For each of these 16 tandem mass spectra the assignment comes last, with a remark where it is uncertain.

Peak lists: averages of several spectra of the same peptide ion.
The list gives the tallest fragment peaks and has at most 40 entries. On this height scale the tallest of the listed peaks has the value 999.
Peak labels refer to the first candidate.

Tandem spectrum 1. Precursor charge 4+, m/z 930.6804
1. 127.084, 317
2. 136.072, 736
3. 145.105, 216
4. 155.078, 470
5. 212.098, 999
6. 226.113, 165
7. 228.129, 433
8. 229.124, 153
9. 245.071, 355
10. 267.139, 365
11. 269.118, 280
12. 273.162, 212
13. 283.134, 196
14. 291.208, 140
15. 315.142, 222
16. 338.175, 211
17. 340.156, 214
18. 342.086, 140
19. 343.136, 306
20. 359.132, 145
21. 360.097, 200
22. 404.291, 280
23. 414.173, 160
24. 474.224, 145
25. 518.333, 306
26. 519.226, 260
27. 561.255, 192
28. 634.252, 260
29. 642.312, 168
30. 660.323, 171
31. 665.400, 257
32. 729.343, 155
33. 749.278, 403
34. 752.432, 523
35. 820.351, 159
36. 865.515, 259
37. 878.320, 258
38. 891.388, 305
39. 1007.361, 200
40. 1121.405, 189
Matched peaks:
y2	404.291
y3	518.333
y4	665.400
y5	752.432
y6	865.515
b1	273.162
b3	519.226
b4	634.252
b5	749.278
b6	878.320
b7	1007.361
b8	1121.405
internal IGG	228.129
internal DDE-H2O	342.086
internal DDE	360.097
imm. Y	136.072
whole tag	145.105
ID: [iTRAQ4plex]-QMDDDEENYDEDDEIGGLVQSAEIISFNK[iTRAQ4plex]L, probable

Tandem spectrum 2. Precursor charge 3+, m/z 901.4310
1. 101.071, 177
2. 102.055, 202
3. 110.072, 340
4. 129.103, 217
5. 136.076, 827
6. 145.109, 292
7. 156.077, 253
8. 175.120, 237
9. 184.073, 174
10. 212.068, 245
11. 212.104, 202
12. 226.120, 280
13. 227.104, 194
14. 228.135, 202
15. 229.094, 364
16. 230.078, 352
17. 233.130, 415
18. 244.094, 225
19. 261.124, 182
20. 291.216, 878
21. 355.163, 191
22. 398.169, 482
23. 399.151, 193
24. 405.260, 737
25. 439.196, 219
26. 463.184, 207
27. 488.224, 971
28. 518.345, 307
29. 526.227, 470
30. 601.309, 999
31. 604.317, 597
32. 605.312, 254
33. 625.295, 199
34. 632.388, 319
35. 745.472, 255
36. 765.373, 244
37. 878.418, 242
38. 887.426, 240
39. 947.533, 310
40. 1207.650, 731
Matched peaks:
y1	291.216
y2	405.260
y3	518.345
y4	632.388
y5	745.472
y7	947.533
y9	1207.650
b3	488.224
b4	601.309
b6	878.418
internal LN	228.135
internal NN	229.094
internal ND	230.078
internal PY-CO	233.130
internal PY	261.124
internal PYSD	463.184
imm. Y	136.076
whole tag	145.109
ID: [iTRAQ4plex]-NNDIYNNDDSSVPYSDLNINK[iTRAQ4plex], confident

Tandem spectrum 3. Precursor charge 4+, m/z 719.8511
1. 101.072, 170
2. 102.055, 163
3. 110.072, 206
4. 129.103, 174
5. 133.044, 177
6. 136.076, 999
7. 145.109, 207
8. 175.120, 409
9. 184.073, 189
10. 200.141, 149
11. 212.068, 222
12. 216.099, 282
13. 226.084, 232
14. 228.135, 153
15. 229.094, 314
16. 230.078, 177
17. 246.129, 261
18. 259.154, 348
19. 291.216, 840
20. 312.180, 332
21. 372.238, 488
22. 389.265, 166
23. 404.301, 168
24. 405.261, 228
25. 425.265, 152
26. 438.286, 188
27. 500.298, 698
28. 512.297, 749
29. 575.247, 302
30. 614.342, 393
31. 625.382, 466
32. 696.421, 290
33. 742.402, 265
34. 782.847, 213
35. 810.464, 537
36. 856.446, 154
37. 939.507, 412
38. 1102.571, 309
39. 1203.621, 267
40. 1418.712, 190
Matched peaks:
y1	175.120
y2	312.180
y3	425.265
y4	512.297
y5	625.382
y6	696.421
y7	810.464
y8	939.507
y9	1102.571
y10	1203.621
y12	1418.712
b1	259.154
b2	372.238
b3	500.298
b4	614.342
b5	742.402
b6	856.446
internal NT	216.099
internal NN	229.094
imm. Q	101.072
imm. E	102.055
imm. H	110.072
imm. C(cam)	133.044
imm. Y	136.076
whole tag	145.109
ID: [iTRAQ4plex]-NIQNQNNNTC[Carbamidomethyl]ISQTYENALSIHR, confident

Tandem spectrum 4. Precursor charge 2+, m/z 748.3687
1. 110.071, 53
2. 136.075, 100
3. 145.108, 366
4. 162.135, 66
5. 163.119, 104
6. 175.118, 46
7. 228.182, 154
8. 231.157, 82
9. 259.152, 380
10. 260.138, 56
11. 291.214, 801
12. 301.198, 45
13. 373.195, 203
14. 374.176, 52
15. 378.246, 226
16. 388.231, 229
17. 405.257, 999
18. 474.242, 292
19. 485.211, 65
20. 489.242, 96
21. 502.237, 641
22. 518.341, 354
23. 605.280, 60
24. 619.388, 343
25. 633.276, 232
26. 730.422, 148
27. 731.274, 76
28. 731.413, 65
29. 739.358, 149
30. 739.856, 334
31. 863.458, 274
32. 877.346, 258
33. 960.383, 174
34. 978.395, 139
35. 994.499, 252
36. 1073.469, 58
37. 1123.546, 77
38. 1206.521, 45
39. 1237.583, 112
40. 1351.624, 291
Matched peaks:
y1	291.214
y2	405.257
y3	518.341
y4	619.388
y6	863.458
y7	994.499
y8	1123.546
y9	1237.583
b1	259.152
b2	373.195
b3	502.237
b4	633.276
b6	877.346
b7	978.395
y2-NH3	388.231
y5-H2O	730.422
y7-NH3 2+	489.242
b3-NH3	485.211
b5-NH3	731.274
b7-H2O	960.383
b8-H2O	1073.469
a1	231.157
a3	474.242
a4	605.280
precursor-H2O 2+	739.358
precursor-NH3 2+	739.856
whole tag	145.108
ID: [iTRAQ4plex]-NNEMDETINK[iTRAQ4plex], confident

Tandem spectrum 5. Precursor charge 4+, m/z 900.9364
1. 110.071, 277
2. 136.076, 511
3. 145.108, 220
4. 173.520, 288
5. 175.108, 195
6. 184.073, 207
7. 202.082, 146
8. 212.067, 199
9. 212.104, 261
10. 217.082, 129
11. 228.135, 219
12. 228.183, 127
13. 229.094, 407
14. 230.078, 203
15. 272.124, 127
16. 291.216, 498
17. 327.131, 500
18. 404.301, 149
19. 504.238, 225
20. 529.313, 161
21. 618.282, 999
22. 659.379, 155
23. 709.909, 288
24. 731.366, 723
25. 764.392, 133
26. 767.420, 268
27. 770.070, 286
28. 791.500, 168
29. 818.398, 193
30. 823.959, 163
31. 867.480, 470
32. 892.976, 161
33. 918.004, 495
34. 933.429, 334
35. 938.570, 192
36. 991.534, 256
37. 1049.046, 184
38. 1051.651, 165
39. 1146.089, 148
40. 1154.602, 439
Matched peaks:
y1	291.216
y4	791.500
y5	938.570
y6	1051.651
y8 2+	659.379
y9 2+	709.909
y10 2+	767.420
y11 2+	823.959
y12 2+	867.480
y13 2+	918.004
y14 2+	991.534
y15 2+	1049.046
y17 2+	1154.602
y17 3+	770.070
b3	504.238
b4	618.282
b5	731.366
b6	818.398
b7	933.429
y17-NH3 2+	1146.089
internal ND-CO	202.082
internal PN	212.104
internal DT	217.082
internal NI	228.135
internal NN	229.094
internal ND	230.078
internal PND	327.131
imm. H	110.071
whole tag	145.108
ID: [iTRAQ4plex]-NMNNISDTDGSPNDFTSIDTHELFNNK[iTRAQ4plex]K[iTRAQ4plex], confident

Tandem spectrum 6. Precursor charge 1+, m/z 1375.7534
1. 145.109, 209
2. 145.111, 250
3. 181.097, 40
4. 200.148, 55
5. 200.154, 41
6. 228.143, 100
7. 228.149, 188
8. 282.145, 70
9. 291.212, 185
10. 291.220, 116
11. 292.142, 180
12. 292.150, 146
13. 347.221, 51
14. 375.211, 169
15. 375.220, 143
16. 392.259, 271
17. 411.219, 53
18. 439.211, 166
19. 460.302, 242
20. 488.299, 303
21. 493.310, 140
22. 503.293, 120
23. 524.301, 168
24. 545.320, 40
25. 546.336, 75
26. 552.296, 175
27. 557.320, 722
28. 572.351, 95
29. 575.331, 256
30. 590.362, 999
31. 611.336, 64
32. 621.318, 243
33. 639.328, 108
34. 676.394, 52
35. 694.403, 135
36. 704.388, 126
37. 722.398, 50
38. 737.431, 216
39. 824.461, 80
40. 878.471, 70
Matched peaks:
y1	291.212
y2	392.259
y3	493.310
y4	590.362
y5	737.431
y6	824.461
b1	292.142
b2	439.211
b3	552.296
b4	639.328
y4-H2O	572.351
b2-CH4SO	375.211
b3-CH4SO	488.299
b4-CH4SO	575.331
b4-H2O	621.318
b5-CH4SO	722.398
a2	411.219
a3	524.301
a4	611.336
whole tag	145.109
ID: [iTRAQ4plex]-M[Oxidation]FLSFPTTK[iTRAQ4plex], confident

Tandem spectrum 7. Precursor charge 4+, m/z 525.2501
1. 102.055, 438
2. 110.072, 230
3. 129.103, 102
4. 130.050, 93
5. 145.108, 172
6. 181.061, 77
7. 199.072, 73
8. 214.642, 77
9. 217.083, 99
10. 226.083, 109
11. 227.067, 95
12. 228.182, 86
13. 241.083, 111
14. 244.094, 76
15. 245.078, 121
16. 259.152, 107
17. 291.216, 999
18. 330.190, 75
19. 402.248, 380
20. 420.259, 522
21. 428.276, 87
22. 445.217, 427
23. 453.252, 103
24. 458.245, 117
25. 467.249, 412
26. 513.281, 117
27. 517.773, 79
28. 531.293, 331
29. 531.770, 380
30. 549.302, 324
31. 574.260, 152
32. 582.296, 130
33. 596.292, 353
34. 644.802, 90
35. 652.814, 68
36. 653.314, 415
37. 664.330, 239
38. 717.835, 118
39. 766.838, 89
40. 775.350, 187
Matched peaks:
y1	291.216
y2	420.259
y3	549.302
y4	664.330
b1	259.152
b2	330.190
b3	445.217
b4	574.260
b6 2+	467.249
b7 2+	531.770
b8 2+	596.292
b9 2+	653.314
b10 2+	717.835
b11 2+	775.350
y2-H2O	402.248
y3-H2O	531.293
b6-H2O 2+	458.245
b9-NH3 2+	644.802
b11-NH3 2+	766.838
internal ES-H2O	199.072
internal ES	217.083
internal EN-H2O	226.083
internal DE-H2O	227.067
internal EN	244.094
internal DE	245.078
imm. E	102.055
whole tag	145.108
ID: [iTRAQ4plex]-NADESK[iTRAQ4plex]EENEDEEK[iTRAQ4plex], confident

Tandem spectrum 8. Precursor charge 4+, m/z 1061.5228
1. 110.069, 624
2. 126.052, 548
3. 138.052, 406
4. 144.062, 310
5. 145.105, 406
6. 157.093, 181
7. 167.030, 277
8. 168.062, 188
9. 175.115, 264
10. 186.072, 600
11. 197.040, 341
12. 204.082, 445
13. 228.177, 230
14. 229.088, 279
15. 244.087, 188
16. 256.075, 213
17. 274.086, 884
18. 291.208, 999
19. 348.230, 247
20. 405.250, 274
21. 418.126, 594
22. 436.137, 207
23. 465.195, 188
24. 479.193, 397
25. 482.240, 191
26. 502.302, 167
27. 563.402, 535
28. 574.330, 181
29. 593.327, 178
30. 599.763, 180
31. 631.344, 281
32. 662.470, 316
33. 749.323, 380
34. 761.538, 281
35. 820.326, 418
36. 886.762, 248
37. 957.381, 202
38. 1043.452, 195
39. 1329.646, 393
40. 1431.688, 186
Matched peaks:
y1	291.208
y2	563.402
y3	662.470
y4	761.538
b6	820.326
b7	957.381
b7 2+	479.193
b9 2+	599.763
b12 2+	749.323
imm. H	110.069
whole tag	145.105
ID: [iTRAQ4plex]-MNNNSDHLQQNGVMNLNSNNVENNNNNNSVVVK[iTRAQ4plex]K[iTRAQ4plex], possible

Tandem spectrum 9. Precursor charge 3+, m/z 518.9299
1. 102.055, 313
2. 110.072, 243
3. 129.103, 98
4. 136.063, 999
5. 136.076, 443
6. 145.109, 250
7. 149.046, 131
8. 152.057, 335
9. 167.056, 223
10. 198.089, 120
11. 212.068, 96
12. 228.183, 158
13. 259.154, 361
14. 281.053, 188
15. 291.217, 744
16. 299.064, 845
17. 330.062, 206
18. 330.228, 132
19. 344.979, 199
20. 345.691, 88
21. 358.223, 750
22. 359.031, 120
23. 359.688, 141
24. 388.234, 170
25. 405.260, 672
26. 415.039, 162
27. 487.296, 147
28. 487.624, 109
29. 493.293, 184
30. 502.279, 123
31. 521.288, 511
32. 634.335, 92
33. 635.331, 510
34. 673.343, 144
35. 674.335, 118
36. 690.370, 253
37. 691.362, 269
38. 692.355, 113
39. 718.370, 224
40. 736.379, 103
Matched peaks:
y1	291.217
y2	405.260
y5	690.370
y5 2+	345.691
b1	259.154
b2	358.223
b3	521.288
b4	635.331
b5	736.379
y2-NH3	388.234
y3-NH3	502.279
y5-NH3	673.343
b5-H2O	718.370
a2	330.228
a3	493.293
imm. E	102.055
imm. Y	136.076
whole tag	145.109
y5-NH3 M+1	674.335
ID: [iTRAQ4plex]-NVYNTEGNNNK[iTRAQ4plex], confident

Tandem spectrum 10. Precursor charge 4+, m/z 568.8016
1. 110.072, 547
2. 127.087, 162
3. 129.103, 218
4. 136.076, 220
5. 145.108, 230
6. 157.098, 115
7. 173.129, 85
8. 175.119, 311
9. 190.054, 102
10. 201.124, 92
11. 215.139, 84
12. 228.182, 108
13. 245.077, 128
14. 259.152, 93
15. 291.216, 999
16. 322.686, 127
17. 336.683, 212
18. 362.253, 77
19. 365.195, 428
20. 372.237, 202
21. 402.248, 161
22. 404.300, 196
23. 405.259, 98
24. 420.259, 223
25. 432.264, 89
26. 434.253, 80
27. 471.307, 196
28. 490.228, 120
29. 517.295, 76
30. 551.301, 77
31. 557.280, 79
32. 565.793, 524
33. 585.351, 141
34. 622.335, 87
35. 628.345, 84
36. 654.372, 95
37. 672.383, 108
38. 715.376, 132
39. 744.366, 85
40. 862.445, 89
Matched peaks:
y1	291.216
y2	420.259
y3	551.301
y8 2+	565.793
y9 2+	622.335
y11 2+	744.366
b1	259.152
b2	372.237
b3	471.307
b4	585.351
b5	672.383
y2-H2O	402.248
y8-NH3 2+	557.280
b5-H2O	654.372
internal SL-CO	173.129
internal SL	201.124
internal DE	245.077
whole tag	145.108
ID: [iTRAQ4plex]-NLVNSLDEIPPRNDMEK[iTRAQ4plex], confident

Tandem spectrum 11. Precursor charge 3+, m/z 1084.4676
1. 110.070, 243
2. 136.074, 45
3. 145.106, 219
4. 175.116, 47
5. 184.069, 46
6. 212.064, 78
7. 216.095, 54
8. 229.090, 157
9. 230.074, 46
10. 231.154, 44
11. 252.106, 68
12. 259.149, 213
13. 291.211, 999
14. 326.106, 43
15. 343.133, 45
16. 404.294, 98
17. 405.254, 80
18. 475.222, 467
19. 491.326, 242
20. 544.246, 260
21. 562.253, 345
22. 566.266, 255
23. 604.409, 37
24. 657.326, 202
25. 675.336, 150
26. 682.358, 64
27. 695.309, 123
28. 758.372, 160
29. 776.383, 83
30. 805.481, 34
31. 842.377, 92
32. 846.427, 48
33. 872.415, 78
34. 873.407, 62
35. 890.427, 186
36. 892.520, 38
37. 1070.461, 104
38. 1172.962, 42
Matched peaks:
y1	291.211
y3	566.266
y4	695.309
y5	842.377
y7	1070.461
b1	259.149
b3	475.222
b4	562.253
b5	675.336
b6	776.383
b7	890.427
y19-NH3 2+	1172.962
b4-H2O	544.246
b5-H2O	657.326
b6-H2O	758.372
b7-H2O	872.415
b7-NH3	873.407
a1	231.154
internal TN	216.095
internal NN	229.090
internal DN	230.074
internal NH	252.106
internal NNN	343.133
imm. H	110.070
whole tag	145.106
ID: [iTRAQ4plex]-NTDSITNPNNNHNNNNSGDNNFEC[Carbamidomethyl]DK[iTRAQ4plex], probable

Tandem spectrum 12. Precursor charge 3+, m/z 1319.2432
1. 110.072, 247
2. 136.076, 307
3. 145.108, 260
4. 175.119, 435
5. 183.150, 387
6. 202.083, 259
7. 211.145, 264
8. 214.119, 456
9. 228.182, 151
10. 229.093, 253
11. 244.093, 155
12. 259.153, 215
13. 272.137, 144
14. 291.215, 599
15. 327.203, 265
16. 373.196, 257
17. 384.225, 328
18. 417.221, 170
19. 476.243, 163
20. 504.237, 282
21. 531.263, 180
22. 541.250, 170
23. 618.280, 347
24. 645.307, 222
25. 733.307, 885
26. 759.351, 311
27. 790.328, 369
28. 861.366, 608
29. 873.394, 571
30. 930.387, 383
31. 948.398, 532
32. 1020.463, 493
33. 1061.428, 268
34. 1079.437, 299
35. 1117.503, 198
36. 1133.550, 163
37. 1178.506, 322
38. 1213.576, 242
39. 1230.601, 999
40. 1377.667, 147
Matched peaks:
y1	175.119
y3	417.221
y4	531.263
y5	645.307
y6	759.351
y7	873.394
y8	1020.463
y9	1133.550
y10	1230.601
y11	1377.667
b1	259.153
b2	373.196
b3	504.237
b4	618.280
b5	733.307
b6	790.328
b7	861.366
b8	948.398
b9	1079.437
b10	1178.506
y2-NH3	272.137
y10-NH3	1213.576
b8-H2O	930.387
b9-H2O	1061.428
a3	476.243
internal PL-CO	183.150
internal SN	202.083
internal PL	211.145
internal NN	229.093
internal DGA	244.093
whole tag	145.108
ID: [iTRAQ4plex]-NNMNDGASMVSNSTTAESGSMFSNFPLFNNNNQNR, confident

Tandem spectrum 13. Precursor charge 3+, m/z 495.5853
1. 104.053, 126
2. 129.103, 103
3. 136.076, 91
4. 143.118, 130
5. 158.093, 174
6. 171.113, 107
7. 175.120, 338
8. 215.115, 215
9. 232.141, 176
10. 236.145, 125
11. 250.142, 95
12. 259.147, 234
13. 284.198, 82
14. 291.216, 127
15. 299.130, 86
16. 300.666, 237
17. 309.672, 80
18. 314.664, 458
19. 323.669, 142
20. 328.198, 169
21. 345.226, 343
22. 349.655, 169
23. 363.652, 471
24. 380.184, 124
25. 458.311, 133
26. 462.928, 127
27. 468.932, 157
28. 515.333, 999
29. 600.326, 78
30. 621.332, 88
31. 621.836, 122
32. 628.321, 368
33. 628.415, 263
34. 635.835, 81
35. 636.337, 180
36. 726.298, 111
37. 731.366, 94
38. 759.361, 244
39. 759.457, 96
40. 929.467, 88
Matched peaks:
y1	175.120
y2	232.141
y3	345.226
y4	458.311
y5	515.333
y6	628.415
y7	759.457
b3 2+	299.130
b4	726.298
b4 2+	363.652
y1-NH3	158.093
y2-NH3	215.115
y3-NH3	328.198
b3-H3PO4 2+	250.142
b4-H3PO4	628.321
b4-H3PO4 2+	314.664
b5-H3PO4	759.361
b5-H3PO4 2+	380.184
b7-H3PO4	929.467
precursor-H3PO4 3+	462.928
internal IG-CO	143.118
internal IG	171.113
internal IGI	284.198
imm. M	104.053
ID: [iTRAQ4plex]-S[Phospho]REEMIGIIGR, confident

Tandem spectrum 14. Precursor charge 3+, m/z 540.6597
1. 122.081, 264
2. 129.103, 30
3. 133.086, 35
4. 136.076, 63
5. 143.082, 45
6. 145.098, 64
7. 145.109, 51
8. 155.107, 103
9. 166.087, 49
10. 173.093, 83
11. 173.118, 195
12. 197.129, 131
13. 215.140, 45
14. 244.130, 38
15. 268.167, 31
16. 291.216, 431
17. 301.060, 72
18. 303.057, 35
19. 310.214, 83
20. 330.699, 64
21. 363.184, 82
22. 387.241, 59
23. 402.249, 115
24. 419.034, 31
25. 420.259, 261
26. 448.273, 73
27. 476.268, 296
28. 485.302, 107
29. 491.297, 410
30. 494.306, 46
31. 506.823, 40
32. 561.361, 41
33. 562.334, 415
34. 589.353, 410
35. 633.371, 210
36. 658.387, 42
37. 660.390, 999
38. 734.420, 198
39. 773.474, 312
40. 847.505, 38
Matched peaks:
y1	291.216
y2	420.259
y3	491.297
y4	562.334
y5	633.371
y6	734.420
y7	847.505
b2	363.184
b3	476.268
b4	589.353
b5	660.390
b6	773.474
y2-H2O	402.249
a3	448.273
a4	561.361
internal AA	143.082
internal TA-CO	145.098
internal TA	173.093
internal LT-H2O	197.129
internal LT	215.140
internal TAA	244.130
whole tag	145.109
ID: [iTRAQ4plex]-SMLLAILTAAAEK[iTRAQ4plex], confident

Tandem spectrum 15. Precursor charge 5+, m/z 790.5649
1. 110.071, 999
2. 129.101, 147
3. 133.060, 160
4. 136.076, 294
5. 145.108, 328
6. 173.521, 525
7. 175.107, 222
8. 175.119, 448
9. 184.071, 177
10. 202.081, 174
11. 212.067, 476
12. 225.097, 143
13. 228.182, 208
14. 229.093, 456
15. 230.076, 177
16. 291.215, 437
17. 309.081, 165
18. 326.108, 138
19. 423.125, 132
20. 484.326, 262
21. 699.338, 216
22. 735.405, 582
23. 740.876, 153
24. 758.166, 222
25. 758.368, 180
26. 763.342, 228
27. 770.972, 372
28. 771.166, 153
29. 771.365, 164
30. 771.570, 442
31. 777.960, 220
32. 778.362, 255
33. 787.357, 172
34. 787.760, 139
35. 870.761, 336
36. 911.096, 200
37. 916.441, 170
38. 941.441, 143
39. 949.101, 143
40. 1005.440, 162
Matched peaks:
y1	175.119
y4	484.326
y11 2+	735.405
y22 3+	949.101
b5	763.342
b8	1005.440
b5-CH4SO	699.338
b8-CH4SO	941.441
precursor-H3PO4 5+	770.972
imm. H	110.071
whole tag	145.108
precursor-H3PO4 5+ M+1	771.166
precursor-H3PO4 5+ M+2	771.365
precursor-H3PO4 5+ M+3	771.570
ID: [iTRAQ4plex]-M[Oxidation]VEQDAGNVHS[Phospho]NNRDQNSNEPMNENK[iTRAQ4plex]QPIVR, unlikely or [iTRAQ4plex]-M[Oxidation]VEQDAGNVHSNNRDQNS[Phospho]NEPMNENK[iTRAQ4plex]QPIVR, unlikely
Too few site-determining ions to place the modification firmly.

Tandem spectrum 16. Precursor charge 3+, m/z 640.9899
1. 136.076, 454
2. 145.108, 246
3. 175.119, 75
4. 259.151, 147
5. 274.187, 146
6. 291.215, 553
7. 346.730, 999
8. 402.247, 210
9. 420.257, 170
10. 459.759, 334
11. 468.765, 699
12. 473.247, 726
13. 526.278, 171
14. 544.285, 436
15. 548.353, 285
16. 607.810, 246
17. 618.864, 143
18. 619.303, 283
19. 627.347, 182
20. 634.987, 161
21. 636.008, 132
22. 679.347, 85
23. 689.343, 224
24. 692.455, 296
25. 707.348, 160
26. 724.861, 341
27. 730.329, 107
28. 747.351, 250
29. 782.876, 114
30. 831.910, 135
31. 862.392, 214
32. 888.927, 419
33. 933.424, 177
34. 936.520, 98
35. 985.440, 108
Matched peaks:
y1	291.215
y2	420.257
y3	692.455
y3 2+	346.730
y5	936.520
y5 2+	468.765
y6 2+	526.278
y7 2+	607.810
y8 2+	689.343
y9 2+	724.861
y11 2+	831.910
b1	259.151
b3	473.247
b4	544.285
b5	707.348
b7	985.440
y1-NH3	274.187
y2-H2O	402.247
y5-H2O 2+	459.759
a5	679.347
precursor-H2O 3+	634.987
imm. Y	136.076
whole tag	145.108
ID: [iTRAQ4plex]-NVDAYYDEDK[iTRAQ4plex]EK[iTRAQ4plex], confident

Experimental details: Species of origin: Plasmodium falciparum. Ion dissociation was performed by HCD.